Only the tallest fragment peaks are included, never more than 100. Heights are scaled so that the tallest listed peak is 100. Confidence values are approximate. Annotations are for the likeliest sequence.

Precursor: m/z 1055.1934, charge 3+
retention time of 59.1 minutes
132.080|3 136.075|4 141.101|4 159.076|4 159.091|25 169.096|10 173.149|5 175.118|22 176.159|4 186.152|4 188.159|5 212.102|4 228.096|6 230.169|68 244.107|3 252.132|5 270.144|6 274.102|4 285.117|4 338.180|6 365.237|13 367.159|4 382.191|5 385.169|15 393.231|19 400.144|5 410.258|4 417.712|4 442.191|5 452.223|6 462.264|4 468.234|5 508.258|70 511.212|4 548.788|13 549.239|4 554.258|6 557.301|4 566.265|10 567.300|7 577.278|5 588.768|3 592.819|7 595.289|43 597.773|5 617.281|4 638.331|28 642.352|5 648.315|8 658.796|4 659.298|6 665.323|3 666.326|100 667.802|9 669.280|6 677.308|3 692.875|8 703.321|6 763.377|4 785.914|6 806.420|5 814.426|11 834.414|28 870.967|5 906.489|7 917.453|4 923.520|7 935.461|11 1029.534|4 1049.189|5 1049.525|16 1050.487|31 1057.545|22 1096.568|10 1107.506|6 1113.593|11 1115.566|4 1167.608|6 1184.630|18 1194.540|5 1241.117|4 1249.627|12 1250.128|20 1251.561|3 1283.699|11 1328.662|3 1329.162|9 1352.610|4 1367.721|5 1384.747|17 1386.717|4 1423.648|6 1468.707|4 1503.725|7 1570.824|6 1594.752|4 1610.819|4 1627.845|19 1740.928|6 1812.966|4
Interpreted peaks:
| m/z | ion |
|---|---|
| 136.08 | Imm-Y |
| 141.10 | int(AP-CO) |
| 159.08 | int(SA) |
| 159.09 | Imm-W |
| 169.10 | int(AP) |
| 175.12 | y1 |
| 230.17 | intact tag |
| 244.11 | int(GW) |
| 252.13 | int(PAT-H2O) |
| 270.14 | int(PAT) |
| 274.10 | int(DSA) |
| 338.18 | y2 |
| 365.24 | a1 |
| 385.17 | int(PATD) |
| 393.23 | b1 |
| 442.19 | int(PATDG) |
| 452.22 | y3 |
| 462.26 | y5 2+ |
| 508.26 | b2 |
| 548.79 | y6-NH3 2+ |
| 549.24 | y4-NH3 |
| 557.30 | y6 2+ |
| 566.27 | y4 |
| 577.28 | b3-H2O |
| 592.82 | y7 2+ |
| 595.29 | b3 |
| 638.33 | a4 |
| 642.35 | y8 2+ |
| 648.32 | b4-H2O |
| 666.33 | b4 |
| 692.88 | y9 2+ |
| 763.38 | b5 |
| 785.91 | y10 2+ |
| 806.42 | a6 |
| 814.43 | y11 2+ |
| 834.41 | b6 |
| 870.97 | y12 2+ |
| 906.49 | y13 2+ |
| 917.45 | b7-H2O |
| 923.52 | y5 |
| 935.46 | b7 |
| 1049.19 | prec-H2O 3+ |
| 1049.53 | prec-NH3 3+ |
| 1050.49 | b8 |
| 1057.55 | y17 2+ |
| 1096.57 | y6-NH3 |
| 1107.51 | b9 |
| 1113.59 | y6 |
| 1167.61 | y7-NH3 |
| 1184.63 | y7 |
| 1194.54 | b10 |
| 1241.12 | y21-NH3 2+ |
| 1249.63 | y21 2+ |
| 1250.13 | y21 2+ iso1 |
| 1251.56 | b11 |
| 1283.70 | y8 |
| 1328.66 | y23 2+ |
| 1329.16 | y23 2+ iso1 |
| 1352.61 | b12 |
| 1367.72 | y9-NH3 |
| 1384.75 | y9 |
| 1423.65 | b13 |
| 1570.82 | y10 |
| 1610.82 | y11-NH3 |
| 1627.85 | y11 |
| 1740.93 | y12 |
Match: [TMT6plex]-YDSAPATDGSGTALGWTVAW[Trp->Kynurenin]K[TMT6plex]NNYR
Probability correct: 90%
Precursor error: -6.1 ppm; Matched intensity: 84%; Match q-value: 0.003; Species: Streptomyces avidinii; Observed mass: 3162.558 Da

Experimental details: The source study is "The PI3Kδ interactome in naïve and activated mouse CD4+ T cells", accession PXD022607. The biological material was derived from Mus musculus. Conditions of this sample: material: CD4+ T cell blasts; extract: streptavidin affinity purification; mixed: p110δ-AviTag vs control pull-down, unstimulated vs TCR-stimulated. The digestion used trypsin. Acquired on Q Exactive Plus with HCD.